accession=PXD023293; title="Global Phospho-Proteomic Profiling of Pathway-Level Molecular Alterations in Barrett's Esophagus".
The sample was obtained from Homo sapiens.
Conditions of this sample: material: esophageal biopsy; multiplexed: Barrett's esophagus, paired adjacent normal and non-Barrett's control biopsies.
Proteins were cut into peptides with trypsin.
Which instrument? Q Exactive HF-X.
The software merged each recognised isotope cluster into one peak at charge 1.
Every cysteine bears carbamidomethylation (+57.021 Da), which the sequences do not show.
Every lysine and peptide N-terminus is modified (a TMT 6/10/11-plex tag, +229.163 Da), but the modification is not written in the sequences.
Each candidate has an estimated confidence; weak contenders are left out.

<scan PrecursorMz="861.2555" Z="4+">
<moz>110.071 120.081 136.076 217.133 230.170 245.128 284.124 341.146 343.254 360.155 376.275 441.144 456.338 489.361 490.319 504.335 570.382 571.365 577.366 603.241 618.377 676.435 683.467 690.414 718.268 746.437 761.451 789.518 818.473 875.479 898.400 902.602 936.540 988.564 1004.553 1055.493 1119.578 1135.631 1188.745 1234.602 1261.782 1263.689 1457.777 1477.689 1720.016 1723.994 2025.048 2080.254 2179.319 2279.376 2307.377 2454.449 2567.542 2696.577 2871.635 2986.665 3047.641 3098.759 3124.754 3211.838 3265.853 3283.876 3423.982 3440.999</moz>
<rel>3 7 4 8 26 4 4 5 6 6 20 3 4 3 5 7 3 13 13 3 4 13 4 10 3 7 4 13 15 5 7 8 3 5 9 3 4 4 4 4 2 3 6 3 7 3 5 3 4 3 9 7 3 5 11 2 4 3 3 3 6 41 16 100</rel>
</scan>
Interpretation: LLN[Deamidated]NKFASFIDKVQFLEQQNK
Est. probability: 0.60
Alternative assignments: LLNN[Deamidated]KFASFIDKVQFLEQQNK (0.15); LLNNKFASFIDKVQFLEQQNK via the M+1 peak (0.05)
Neutral mass: 3440.993 Da
Annotated peaks for the leading candidate:
  376.275 y1
  490.319 y2
  618.377 y3
  746.437 y4
  875.479 y5
  988.564 y6
  1135.631 y7
  1263.689 y8
  1720.016 y10
  2871.635 y18
  2986.665 y19
  343.254 b1
  456.338 b2
  571.365 b3
  2080.254 b12
  2179.319 b13
  2307.377 b14
  2454.449 b15
  2567.542 b16
  2696.577 b17
  2279.376 a14
  690.414 int. NKFA
  120.081 F immonium
  230.170 intact tag